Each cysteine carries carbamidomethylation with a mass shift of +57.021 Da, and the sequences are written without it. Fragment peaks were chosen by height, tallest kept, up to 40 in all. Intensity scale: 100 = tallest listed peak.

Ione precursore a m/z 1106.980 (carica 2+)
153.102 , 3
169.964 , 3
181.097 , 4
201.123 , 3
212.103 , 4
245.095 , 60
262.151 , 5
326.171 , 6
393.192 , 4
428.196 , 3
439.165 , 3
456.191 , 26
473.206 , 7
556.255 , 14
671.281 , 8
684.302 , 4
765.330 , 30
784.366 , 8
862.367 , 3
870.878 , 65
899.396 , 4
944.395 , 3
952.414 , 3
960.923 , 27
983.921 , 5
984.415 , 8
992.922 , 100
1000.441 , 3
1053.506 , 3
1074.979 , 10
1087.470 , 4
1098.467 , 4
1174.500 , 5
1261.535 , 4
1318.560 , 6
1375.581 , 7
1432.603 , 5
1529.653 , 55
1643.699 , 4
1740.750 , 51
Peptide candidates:
1. DLPM(ox)PNPGGGSSSTDIDYMSR - 99%
PTMs: oxidation on M4 | Formula: C90H141N25O36S2 | Monoisotopic mass: 2211.9412 Da | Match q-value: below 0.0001
Explained peaks: 201.123 = a2 | 212.103 = internal-PN | 245.095 = internal-PM(ox) | 262.151 = y2 | 326.171 = b3 | 393.192 = y3 | 456.191 = internal-PM(ox)PN | 473.206 = b4 | 556.255 = y4 | 671.281 = y5 | 684.302 = b6 | 765.330 = y15^2+ | 784.366 = y6 | 862.367 = y17-NH3^2+ | 870.878 = y17^2+ | 899.396 = y7 | 944.395 = y18^2+ | 952.414 = b10 | 960.923 = y19-CH4SO^2+ | 983.921 = y19-H2O^2+ | 984.415 = y19-NH3^2+ | 992.922 = y19^2+ | 1000.441 = y8 | 1074.979 = prec-CH4SO^2+ | 1087.470 = y9 | 1098.467 = prec-NH3^2+ | 1174.500 = y10 | 1261.535 = y11 | 1318.560 = y12 | 1375.581 = y13 | 1432.603 = y14 | 1529.653 = y15 | 1643.699 = y16 | 1740.750 = y17

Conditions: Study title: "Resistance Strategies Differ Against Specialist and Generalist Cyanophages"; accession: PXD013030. Conditions of this sample: organism: Synechococcus; treatment: cyanophage infection. The peptides result from digestion with trypsin. Instrument: Q Exactive; fragmentation: HCD.